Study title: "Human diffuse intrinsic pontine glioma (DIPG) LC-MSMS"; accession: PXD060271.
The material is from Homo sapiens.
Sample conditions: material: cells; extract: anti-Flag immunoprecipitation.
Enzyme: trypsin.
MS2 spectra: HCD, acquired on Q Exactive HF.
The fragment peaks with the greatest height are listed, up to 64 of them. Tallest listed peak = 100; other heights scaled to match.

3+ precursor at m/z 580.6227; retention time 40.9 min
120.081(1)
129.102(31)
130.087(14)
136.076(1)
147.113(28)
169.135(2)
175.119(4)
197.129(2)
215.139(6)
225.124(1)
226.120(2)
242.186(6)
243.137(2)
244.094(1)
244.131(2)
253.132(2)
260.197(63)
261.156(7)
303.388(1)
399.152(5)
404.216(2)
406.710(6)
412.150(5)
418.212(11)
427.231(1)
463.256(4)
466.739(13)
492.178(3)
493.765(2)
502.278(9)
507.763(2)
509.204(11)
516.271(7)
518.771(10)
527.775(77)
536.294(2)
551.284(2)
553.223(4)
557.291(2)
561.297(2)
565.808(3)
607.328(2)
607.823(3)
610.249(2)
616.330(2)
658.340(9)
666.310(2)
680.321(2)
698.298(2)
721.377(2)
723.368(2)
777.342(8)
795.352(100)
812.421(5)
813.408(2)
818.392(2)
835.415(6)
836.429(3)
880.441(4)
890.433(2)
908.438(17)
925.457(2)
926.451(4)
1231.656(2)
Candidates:
#1 RELHGQNPVVTPC[Trioxidation]NK (0.90)
Mods: trioxidation on C13
Formula: C71H118N24O25S
Calculated mass: 1738.8421 Da
Order taken from the database: R1-H4, G5-Q6
Marked peaks: 129.102: y1-H2O+, 130.087: y1-NH3+, 147.113: y1+, 244.131: y2-NH3+, 261.156: y2+, 412.150: y3+, 418.212: b7++, 466.739: b8++, 492.178: y4-NH3+, 507.763: b9-NH3++, 509.204: y4+, 516.271: b9++, 536.294: b4+, 557.291: b10-NH3++, 565.808: b10++, 607.328: b11-H2O++, 607.823: b11-NH3++, 610.249: y5+, 616.330: b11++, 721.377: b6+, 818.392: b7-NH3+, 835.415: b7+, 1231.656: b11+